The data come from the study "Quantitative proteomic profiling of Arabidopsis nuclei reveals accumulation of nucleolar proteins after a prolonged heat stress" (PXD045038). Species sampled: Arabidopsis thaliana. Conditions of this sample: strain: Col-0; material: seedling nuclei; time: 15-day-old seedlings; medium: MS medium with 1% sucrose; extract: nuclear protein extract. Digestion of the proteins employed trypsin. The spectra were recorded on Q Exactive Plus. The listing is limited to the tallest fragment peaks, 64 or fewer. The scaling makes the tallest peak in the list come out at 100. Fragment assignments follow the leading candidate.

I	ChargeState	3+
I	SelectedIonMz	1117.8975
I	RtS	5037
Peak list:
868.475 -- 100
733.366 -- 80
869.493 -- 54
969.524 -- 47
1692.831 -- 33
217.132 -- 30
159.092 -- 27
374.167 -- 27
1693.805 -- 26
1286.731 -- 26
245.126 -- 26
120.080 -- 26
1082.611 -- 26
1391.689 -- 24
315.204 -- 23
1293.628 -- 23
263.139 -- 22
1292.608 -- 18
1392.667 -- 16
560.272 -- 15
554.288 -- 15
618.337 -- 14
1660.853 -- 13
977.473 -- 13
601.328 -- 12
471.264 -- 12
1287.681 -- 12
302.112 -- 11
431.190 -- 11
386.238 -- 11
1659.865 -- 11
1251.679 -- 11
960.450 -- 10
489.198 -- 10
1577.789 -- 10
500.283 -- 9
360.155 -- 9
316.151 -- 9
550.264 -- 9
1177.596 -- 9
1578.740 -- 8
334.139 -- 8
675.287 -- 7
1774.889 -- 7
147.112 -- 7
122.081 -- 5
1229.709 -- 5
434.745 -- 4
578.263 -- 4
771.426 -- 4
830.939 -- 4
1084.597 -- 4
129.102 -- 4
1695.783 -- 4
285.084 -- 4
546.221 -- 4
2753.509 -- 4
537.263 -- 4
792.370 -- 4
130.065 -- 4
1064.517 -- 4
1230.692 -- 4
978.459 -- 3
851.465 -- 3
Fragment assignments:
y1 +K 147.112
y3 +PA 315.204
y4 +A 386.238
y5 +N 500.283
y6 +T 601.328
y8 +GL 771.426
y9 +P 868.475
y9²⁺ 434.745
y10 +T 969.524
y11 +L 1082.611
y12 +F 1229.709
y13 +G 1286.731
y16 +PFE 1659.865
y17 +D 1774.889
b4 471.264
b5 +F 618.337
b6 +D 733.366
b8 +PF 977.473
b9 +S 1064.517
b10 +L 1177.596
b11 +D 1292.608
b12 +V 1391.689
b13 +W 1577.789
b14 +D 1692.831
y1-H2O 129.102
y9-NH3 851.465
b8-NH3 960.450
internal-PF-CO 217.132
internal-PF 245.126
internal-WD 302.112
internal-SLD 316.151
internal-FEG 334.139
internal-FDP 360.155
internal-PFE 374.167
internal-PFEG 431.190
internal-DPFE 489.198
internal-PGLTNA 554.288
internal-PFSLD 560.272
internal-PFEGF 578.263
imm. F 120.080
imm. W 159.092
First choice: RTNVFDPFSLDVWDPFEGFLTPGLTNAPAK
Match probability: 0.99
Mass error: +2.8 ppm | Intensity explained: 75% | Precursor neutral mass: 3350.671 Da